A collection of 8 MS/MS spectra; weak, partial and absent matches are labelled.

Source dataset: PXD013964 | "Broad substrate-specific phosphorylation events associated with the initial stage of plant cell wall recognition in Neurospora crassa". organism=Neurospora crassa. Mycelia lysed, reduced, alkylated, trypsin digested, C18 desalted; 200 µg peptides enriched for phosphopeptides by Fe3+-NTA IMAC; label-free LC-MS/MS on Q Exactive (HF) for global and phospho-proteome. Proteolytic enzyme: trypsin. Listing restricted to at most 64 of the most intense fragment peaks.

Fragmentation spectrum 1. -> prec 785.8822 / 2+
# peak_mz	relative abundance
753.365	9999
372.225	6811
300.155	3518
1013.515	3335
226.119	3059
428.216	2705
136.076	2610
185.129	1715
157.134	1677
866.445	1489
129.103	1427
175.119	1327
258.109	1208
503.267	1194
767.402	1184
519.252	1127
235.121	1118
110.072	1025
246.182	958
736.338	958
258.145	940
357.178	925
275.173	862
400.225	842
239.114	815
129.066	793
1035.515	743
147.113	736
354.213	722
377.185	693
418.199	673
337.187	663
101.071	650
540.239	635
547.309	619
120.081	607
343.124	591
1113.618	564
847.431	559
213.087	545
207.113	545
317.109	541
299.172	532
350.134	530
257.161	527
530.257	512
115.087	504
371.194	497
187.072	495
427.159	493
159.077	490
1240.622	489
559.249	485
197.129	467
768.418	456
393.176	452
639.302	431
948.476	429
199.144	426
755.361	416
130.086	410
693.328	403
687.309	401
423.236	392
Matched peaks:
y1+ +K 147.11
y19++ 736.34
b8+ 767.40
y1-H2O+ 129.10
y1-NH3+ 130.09
Peptide: VEKANPAGSGGGGGGGGGGK (uncertain, 60%)
Neutral mass: 1569.750 Da

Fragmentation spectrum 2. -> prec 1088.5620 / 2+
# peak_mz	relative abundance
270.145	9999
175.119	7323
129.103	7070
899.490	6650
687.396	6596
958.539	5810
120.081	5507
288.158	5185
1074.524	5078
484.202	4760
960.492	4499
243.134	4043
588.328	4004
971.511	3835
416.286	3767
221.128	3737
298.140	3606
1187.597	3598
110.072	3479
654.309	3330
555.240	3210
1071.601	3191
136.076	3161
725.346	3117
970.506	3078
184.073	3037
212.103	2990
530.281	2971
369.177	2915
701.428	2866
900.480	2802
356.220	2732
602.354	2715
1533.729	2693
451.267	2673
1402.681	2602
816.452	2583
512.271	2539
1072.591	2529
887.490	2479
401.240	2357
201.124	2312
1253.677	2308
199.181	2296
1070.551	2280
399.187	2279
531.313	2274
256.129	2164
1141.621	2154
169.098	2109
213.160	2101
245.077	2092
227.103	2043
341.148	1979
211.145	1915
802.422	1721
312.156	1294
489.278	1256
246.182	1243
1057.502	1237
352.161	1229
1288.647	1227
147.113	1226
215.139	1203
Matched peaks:
y1+ +R 175.12
y3+ +YI 451.27
y4+ +H 588.33
y5+ +V 687.40
y6+ +D 802.42
y8+ +GT 960.49
y9+ +N 1074.52
y10+ +I 1187.60
y11+ +T 1288.65
y12+ +N 1402.68
y13+ +M 1533.73
b3+ +SSL 288.16
b4+ +I 401.24
b5+ +E 530.28
y9-NH3+ 1057.50
b3-H2O+ 270.15
b5-H2O+ 512.27
internal DVH 352.16
internal LIE 356.22
imm(H) 110.07
imm(Y) 136.08
Peptide: SSLIELMNTINGTDVHYIR (secure, 99%)
Explained intensity: 38% | Bonds covered: 14 of 18 | Organism: Neurospora crassa | Neutral mass: 2175.109 Da | Residues the ladder does not order: S1-L3, G12-T13, Y17-I18

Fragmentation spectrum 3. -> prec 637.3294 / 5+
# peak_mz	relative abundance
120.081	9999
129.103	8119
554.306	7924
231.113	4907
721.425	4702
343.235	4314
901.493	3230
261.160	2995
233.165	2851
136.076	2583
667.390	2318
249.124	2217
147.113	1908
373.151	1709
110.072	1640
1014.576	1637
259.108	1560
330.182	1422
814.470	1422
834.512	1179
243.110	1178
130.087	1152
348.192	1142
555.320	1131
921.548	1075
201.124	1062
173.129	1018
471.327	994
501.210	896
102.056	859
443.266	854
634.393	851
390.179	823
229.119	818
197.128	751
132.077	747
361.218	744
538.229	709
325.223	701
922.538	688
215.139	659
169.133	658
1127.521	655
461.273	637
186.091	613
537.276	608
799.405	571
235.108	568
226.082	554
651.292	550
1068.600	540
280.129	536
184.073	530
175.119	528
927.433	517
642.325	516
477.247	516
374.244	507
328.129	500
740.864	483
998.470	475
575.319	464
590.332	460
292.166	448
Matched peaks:
y1+ +K 147.11
y3+ +PV 343.24
y4+ +K 471.33
y5+ +Y 634.39
y6+ +S 721.43
y6++ 361.22
y7+ +I 834.51
y8+ +S 921.55
y8++ 461.27
y9+ +F 1068.60
y1-H2O+ 129.10
y1-NH3+ 130.09
y3-H2O+ 325.22
y10-H2O++ 590.33
b2-H2O+ 259.11
b3-H2O+ 373.15
b4-H2O+ 501.21
a1+ 102.06
a2+ 249.12
internal PV-CO 169.13
internal SI-CO 173.13
internal PV 197.13
internal SI 201.12
internal VE 229.12
internal FS 235.11
internal NQ 243.11
internal YK 292.17
internal YLA 348.19
internal FNQ 390.18
internal PEMVGH 651.29
imm(H) 110.07
imm(F) 120.08
imm(Y) 136.08
Peptide: EFNQVEIKPEMVGHYLAEFSISYKPVK (probable, 90%)
Explained intensity: 58% | Bonds covered: 8 of 26 | Organism: Neurospora crassa | Neutral mass: 3181.611 Da | Residues the ladder does not order: E1-E18, P25-V26

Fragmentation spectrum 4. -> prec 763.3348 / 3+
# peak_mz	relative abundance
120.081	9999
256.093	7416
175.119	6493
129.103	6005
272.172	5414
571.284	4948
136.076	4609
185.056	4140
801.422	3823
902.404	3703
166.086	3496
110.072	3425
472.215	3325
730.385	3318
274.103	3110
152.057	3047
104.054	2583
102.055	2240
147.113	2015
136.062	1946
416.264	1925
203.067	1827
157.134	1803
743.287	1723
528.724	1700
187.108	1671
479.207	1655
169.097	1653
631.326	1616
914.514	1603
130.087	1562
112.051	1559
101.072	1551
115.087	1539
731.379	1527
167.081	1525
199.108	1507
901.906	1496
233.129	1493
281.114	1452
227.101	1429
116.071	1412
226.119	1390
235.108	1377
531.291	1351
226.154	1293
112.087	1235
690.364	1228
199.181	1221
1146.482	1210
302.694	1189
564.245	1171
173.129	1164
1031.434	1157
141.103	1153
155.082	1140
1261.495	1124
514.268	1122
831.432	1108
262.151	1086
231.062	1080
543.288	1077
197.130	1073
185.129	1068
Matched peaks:
y1+ +R 175.12
y4+ +VAA 416.26
y5+ +D 531.29
y7+ +AQ 730.39
y8+ +A 801.42
y9+ +L 914.51
y5-NH3+ 514.27
b7-H3PO4+ 743.29
imm(Q) 101.07
imm(E) 102.06
imm(M) 104.05
imm(R-NH3) 112.09
imm(Y) 136.08
Peptide: ADRDESS(ph)PYAAMLAAQDVAAR (uncertain, 55%) or ADRDES(ph)SPYAAMLAAQDVAAR (outside chance, 20%) or ADRDESSPY(ph)AAMLAAQDVAAR (outside chance, 10%)
The fragments leave the site open.
Organism: Neurospora crassa | Neutral mass: 2286.983 Da

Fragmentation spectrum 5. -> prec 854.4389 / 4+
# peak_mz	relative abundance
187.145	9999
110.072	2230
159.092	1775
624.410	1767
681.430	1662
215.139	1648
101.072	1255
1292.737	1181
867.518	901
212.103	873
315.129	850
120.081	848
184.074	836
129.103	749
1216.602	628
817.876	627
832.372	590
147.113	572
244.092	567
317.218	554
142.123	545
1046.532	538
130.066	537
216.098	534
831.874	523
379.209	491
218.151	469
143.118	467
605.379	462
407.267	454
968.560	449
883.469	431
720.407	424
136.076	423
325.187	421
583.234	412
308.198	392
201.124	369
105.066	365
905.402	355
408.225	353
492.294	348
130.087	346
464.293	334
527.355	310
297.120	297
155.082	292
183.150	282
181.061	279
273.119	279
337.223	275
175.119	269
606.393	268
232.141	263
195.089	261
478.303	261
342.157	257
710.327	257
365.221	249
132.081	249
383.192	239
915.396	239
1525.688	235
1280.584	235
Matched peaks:
y1+ +K 147.11
y2+ +A 218.15
y3+ +V 317.22
y5+ +PI 527.36
y6+ +P 624.41
y7+ +G 681.43
y8+ +W 867.52
y9+ +T 968.56
y12+ +PNL 1292.74
b2+ +TI 215.14
y1-H2O+ 129.10
y1-NH3+ 130.09
y2-NH3+ 201.12
a2+ 187.15
internal GP 155.08
internal GH 195.09
internal PN 212.10
internal SQ 216.10
internal GAD 244.09
internal SQG 273.12
internal PPI 308.20
internal PNL 325.19
internal GHF 342.16
internal GPPI 365.22
internal PPIV 407.27
internal PPIVA 478.30
imm(Q) 101.07
imm(H) 110.07
imm(F) 120.08
imm(W) 159.09
Peptide: TISQGADWLHVDIMDGHFVPNLTWGPPIVAK (probable, 90%)
Explained intensity: 70% | Bonds covered: 10 of 30 | Organism: Neurospora crassa | Neutral mass: 3413.726 Da | Residues the ladder does not order: T1-I2, S3-V19, P20-L22, P27-I28

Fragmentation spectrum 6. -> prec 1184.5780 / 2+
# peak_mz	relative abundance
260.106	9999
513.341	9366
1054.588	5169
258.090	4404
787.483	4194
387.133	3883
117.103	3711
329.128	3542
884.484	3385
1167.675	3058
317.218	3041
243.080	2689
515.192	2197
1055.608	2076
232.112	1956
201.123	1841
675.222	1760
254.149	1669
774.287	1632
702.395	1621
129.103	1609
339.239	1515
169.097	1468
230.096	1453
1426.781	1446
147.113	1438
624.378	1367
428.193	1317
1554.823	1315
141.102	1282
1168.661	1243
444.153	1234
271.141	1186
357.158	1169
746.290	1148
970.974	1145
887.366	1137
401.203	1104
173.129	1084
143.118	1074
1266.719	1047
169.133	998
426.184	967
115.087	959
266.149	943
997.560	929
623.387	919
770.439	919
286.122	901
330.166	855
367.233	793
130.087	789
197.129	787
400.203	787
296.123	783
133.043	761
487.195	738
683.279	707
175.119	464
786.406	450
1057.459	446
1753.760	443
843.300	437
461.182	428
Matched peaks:
y1+ +K 147.11
y3+ +GI 317.22
y5+ +PV 513.34
y7+ +EQ 770.44
y8+ +N 884.48
y9+ +I 997.56
y10+ +G 1054.59
y11+ +L 1167.68
y12+ +V 1266.72
y13+ +C(cam) 1426.78
y15+ +GA 1554.82
y18++ +PC(cam)E 970.97
b2+ +VC(cam) 260.11
b3+ +P 357.16
b4+ +A 428.19
y1-H2O+ 129.10
y1-NH3+ 130.09
y6-NH3+ 624.38
a2+ 232.11
a4+ 400.20
internal PA-CO 141.10
internal PA 169.10
internal PV-CO 169.13
internal PV 197.13
internal C(cam)P-CO 230.10
internal PVG 254.15
internal C(cam)P 258.09
internal PAP 266.15
internal C(cam)PA 329.13
internal PVGI 367.23
internal PC(cam)E 387.13
internal PC(cam)EG 444.15
internal PC(cam)EGA 515.19
internal PC(cam)EGAC(cam) 675.22
imm(C(cam)) 133.04
Peptide: VC(cam)PAPC(cam)EGAC(cam)VLGINEQPVGIK (secure, 99%)
Explained intensity: 68% | Bonds covered: 14 of 21 | Organism: Neurospora crassa | Neutral mass: 2367.141 Da | Residues the ladder does not order: V1-C2, P5-E7, G8-A9, E16-Q17, P18-V19, G20-I21

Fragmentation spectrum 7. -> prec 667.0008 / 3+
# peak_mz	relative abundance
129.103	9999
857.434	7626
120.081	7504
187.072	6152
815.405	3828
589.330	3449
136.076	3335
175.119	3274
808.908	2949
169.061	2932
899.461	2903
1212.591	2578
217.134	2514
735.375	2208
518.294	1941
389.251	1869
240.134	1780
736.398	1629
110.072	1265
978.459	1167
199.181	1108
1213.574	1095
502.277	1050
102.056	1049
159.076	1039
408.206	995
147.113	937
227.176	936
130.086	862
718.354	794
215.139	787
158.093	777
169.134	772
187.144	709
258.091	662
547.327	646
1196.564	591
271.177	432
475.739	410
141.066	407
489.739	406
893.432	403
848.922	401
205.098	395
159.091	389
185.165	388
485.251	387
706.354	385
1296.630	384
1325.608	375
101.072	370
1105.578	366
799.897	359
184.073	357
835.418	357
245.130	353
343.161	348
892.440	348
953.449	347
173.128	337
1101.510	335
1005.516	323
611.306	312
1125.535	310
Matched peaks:
y1+ +R 175.12
y3+ +TL 389.25
y4+ +E 518.29
y5+ +A 589.33
y6+ +F 736.40
y7+ +Y 899.46
y10+ +PTD 1212.59
y12++ +TR 735.38
y13++ +F 808.91
y14++ +P 857.43
b2+ +EG 187.07
y1-NH3+ 158.09
y2-NH3+ 271.18
y13-H2O++ 799.90
y14-NH3++ 848.92
b2-H2O+ 169.06
a1+ 102.06
a2+ 159.08
internal TL-CO 187.14
internal TL 215.14
internal PF-CO 217.13
internal PF 245.13
internal PFTR 502.28
imm(F) 120.08
imm(Y) 136.08
Peptide: EGVPFTRPTDYFAETLR (secure, 99%)
Explained intensity: 63% | Bonds covered: 11 of 16 | Organism: Neurospora crassa | Neutral mass: 1997.981 Da | Residues the ladder does not order: E1-G2, T6-R7, P8-D10, T15-L16

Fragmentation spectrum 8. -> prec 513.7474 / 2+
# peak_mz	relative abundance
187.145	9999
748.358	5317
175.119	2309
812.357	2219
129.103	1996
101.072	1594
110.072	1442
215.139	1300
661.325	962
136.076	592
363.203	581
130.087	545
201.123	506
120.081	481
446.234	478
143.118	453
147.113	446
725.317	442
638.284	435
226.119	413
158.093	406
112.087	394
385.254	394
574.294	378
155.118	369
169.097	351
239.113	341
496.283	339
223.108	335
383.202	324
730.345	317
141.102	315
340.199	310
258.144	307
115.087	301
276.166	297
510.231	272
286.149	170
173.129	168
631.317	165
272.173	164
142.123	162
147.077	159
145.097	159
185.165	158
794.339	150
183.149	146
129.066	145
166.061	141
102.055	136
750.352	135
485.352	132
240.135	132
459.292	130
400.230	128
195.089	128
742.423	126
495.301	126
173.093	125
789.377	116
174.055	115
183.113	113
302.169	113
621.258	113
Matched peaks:
y1+ +R 175.12
y2+ +T 276.17
y3+ +S 363.20
y4+ +M(ox) 510.23
y5+ +Q 638.28
y6+ +S 725.32
y7+ +S 812.36
b2+ +TL 215.14
b3+ +S 302.17
y1-NH3+ 158.09
y4-CH4SO+ 446.23
y5-CH4SO+ 574.29
y5-NH3+ 621.26
y6-CH4SO+ 661.33
y7-CH4SO+ 748.36
y7-H2O+ 794.34
a2+ 187.15
internal LS-CO 173.13
internal LS-H2O 183.11
internal LS 201.12
imm(Q) 101.07
imm(R-NH3) 112.09
Peptide: TLSSQM(ox)STR (secure, 99%)
Explained intensity: 68% | Bonds covered: 7 of 8 | Organism: Neurospora crassa | Neutral mass: 1025.480 Da | Residues the ladder does not order: T1-L2